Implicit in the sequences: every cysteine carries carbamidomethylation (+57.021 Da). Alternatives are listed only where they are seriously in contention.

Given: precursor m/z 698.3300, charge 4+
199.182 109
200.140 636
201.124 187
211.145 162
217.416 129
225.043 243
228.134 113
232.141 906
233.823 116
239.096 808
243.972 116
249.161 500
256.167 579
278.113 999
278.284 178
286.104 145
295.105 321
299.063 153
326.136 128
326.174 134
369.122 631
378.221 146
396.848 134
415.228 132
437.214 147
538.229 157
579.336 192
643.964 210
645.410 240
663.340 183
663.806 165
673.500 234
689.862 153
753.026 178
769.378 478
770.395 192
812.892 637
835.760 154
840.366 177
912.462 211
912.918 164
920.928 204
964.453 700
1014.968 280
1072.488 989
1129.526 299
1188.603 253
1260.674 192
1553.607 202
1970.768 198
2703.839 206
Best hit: AAIYN(+0.98)IDTSSESPDHYLVDHTLDGR
Match probability: 75%
Also possible: AAIYNIDTSSESPDHYLVDHTLDGR isolated at M+1 (confidence 20%)
A deamidated peptide is hard to tell from a heavier isotope of the unmodified one.
From protein: Fatty acid synthase (FASN, P49327) | Position in protein: 859-883 | Taxon: Homo sapiens | Observed mass: 2789.291 Da
Identified fragments (first sequence):
199.182 109 ?
200.140 636 ?
201.124 187 ?
211.145 162 ?
217.416 129 ?
225.043 243 ?
228.134 113 ?
232.141 906 y2
233.823 116 ?
239.096 808 ?
243.972 116 ?
249.161 500 ?
256.167 579 b3
278.113 999 ?
278.284 178 ?
286.104 145 ?
295.105 321 ?
299.063 153 ?
326.136 128 ?
326.174 134 ?
369.122 631 ?
378.221 146 ?
396.848 134 ?
415.228 132 ?
437.214 147 ?
538.229 157 ?
579.336 192 ?
643.964 210 ?
645.410 240 ?
663.340 183 y11(2+)
663.806 165 ?
673.500 234 ?
689.862 153 ?
753.026 178 y20(3+)
769.378 478 y13(2+)
770.395 192 ?
812.892 637 y14(2+)
835.760 154 ?
840.366 177 ?
912.462 211 y8
912.918 164 ?
920.928 204 y16(2+)
964.453 700 y17(2+)
1014.968 280 y18(2+)
1072.488 989 y19(2+)
1129.526 299 ?
1188.603 253 y10
1260.674 192 ?
1553.607 202 ?
1970.768 198 ?
2703.839 206 ?

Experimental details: Organism(s): Homo sapiens. Sample conditions: material: cultured cells; fraction: HILIC fraction 11. Dissociation method: HCD.